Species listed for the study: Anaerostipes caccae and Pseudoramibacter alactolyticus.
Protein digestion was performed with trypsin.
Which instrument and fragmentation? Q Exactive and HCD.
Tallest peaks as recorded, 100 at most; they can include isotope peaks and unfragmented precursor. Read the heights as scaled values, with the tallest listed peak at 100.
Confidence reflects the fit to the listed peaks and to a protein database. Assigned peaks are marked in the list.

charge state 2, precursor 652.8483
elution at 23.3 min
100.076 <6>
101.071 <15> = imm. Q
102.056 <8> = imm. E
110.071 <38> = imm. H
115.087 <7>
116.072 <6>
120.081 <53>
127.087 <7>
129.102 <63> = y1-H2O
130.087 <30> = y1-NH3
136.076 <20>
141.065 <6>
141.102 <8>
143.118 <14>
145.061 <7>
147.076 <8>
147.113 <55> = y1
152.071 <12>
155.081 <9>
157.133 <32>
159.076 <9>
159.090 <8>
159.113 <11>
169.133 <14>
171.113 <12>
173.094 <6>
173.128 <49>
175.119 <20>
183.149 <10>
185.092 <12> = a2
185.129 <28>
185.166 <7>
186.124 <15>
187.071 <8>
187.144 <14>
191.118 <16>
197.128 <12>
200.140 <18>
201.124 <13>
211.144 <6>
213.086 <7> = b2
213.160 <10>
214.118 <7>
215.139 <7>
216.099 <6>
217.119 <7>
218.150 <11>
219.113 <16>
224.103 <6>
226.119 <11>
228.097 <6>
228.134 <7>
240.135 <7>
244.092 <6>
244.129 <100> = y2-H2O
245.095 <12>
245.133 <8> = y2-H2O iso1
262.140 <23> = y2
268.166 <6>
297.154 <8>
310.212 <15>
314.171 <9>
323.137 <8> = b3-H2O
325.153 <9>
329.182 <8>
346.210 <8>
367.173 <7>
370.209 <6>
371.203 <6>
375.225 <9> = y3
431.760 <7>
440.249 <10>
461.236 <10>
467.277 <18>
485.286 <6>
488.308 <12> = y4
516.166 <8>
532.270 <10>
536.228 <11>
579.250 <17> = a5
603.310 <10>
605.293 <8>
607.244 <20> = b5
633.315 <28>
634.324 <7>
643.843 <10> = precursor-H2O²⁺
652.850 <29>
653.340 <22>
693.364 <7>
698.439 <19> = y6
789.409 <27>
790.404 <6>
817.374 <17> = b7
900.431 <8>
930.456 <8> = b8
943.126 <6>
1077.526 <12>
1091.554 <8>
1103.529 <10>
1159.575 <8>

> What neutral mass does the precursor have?
Neutral mass: 1303.682 Da; formula: (m/z − 1.00728) × 2.

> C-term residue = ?
Lysine [K].

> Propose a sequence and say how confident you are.
[Gln->pyro-Glu]-QTQEHPILIDK
Estimated confidence: high
Other contenders: none in contention

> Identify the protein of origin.
Carbamoyl phosphate synthase large chain (carB, B0M8Z5, Anaerostipes caccae), residues 738 to 748.

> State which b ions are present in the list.
b2, b5, b7 and b8.

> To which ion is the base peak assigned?
The signal at m/z 244.129 corresponds to y2-H2O, namely the last 2 residues (DK), charge 1+ after loss of water.

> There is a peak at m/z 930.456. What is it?
That's b8 at m/z 930.456, in other words the first 8 residues (QTQEHPIL), charge 1+.